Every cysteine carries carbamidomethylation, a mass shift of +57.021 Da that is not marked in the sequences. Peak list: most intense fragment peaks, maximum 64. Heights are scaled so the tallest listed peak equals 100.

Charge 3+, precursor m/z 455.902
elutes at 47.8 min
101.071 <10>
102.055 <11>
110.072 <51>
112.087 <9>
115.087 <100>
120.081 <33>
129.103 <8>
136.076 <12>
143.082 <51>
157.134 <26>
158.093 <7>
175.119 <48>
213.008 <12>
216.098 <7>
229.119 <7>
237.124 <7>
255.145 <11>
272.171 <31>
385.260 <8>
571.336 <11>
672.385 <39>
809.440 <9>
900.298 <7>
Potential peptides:
* AALDGEHTWLPR (prob. 0.50)
* AALDGEHTWIPR (prob. 0.50)
The sequence fits with Ile and with Leu.
Precursor neutral mass: 1364.684 Da
Assigned peaks under the best match:
101.071 <10> <unknown>
102.055 <11> <Imm-E>
110.072 <51> <Imm-H>
112.087 <9> <Imm-R-NH3>
115.087 <100> <a2>
120.081 <33> <unknown>
129.103 <8> <unknown>
136.076 <12> <unknown>
143.082 <51> <b2>
157.134 <26> <unknown>
158.093 <7> <y1-NH3>
175.119 <48> <y1>
213.008 <12> <unknown>
216.098 <7> <unknown>
229.119 <7> <LD internal>
237.124 <7> <unknown>
255.145 <11> <y2-NH3>
272.171 <31> <y2>
385.260 <8> <y3>
571.336 <11> <y4>
672.385 <39> <y5>
809.440 <9> <y6>
900.298 <7> <unknown>

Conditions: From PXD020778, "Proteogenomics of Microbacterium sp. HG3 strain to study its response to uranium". The origin of the sample is Microbacterium sp. Sample conditions: strain: HG3. Digestion was done with trypsin. Instrument used: Q Exactive HF.